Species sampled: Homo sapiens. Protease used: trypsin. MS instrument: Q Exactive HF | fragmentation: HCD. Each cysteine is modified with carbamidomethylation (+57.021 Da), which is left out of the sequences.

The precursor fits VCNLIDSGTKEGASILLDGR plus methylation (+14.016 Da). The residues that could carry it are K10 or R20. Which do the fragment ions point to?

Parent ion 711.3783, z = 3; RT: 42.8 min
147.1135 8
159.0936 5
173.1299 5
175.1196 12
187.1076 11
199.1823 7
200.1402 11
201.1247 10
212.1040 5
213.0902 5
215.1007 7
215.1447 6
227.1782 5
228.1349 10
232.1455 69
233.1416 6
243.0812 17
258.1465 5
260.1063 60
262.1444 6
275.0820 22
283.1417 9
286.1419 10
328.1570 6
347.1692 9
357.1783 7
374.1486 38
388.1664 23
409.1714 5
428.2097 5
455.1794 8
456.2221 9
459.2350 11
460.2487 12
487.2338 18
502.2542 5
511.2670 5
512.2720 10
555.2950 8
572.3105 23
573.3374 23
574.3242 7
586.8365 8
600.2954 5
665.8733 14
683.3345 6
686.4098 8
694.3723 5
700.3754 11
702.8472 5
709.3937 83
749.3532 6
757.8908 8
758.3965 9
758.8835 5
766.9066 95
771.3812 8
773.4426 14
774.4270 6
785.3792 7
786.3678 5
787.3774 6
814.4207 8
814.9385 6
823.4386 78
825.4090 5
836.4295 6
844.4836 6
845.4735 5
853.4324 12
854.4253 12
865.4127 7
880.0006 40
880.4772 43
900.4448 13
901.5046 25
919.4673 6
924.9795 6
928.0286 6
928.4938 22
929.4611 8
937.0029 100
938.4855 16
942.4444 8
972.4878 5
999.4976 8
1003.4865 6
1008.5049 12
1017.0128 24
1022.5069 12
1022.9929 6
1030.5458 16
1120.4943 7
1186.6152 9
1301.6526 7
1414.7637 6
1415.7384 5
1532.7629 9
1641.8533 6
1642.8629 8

Putting the modification on K10 matches y5 at 573.3374, y9 at 901.5046 and y10 at 1030.5458; putting it on R20 does not. Modified at K10: VCNLIDSGTK[+14.0157]EGASILLDGR.

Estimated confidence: highly likely
Peak assignments: 173.1299: int(SI-CO); 175.1196: y1; 200.1402: int(NL-CO); 201.1247: int(SI); 228.1349: int(NL); 260.1063: b2; 275.0820: int(CN); 286.1419: int(LDG); 347.1692: y3; 374.1486: b3; 388.1664: int(CNL); 459.2350: a4; 460.2487: y4; 487.2338: b4; 573.3374: y5; 586.8365: y11²⁺; 665.8733: y13²⁺; 686.4098: y6; 700.3754: y14-H2O²⁺; 709.3937: y14²⁺; 757.8908: y15-H2O²⁺; 758.3965: y15-NH3²⁺; 766.9066: y15²⁺; 771.3812: b15-H2O²⁺; 773.4426: y7; 814.4207: y16-H2O²⁺; 814.9385: y16-NH3²⁺; 823.4386: y16²⁺; 844.4836: y8; 880.0006: y17²⁺; 901.5046: y9; 928.4938: y18-NH3²⁺; 937.0029: y18²⁺; 942.4444: b9-H2O; 1008.5049: y19-NH3²⁺; 1017.0128: y19²⁺; 1030.5458: y10; 1532.7629: y15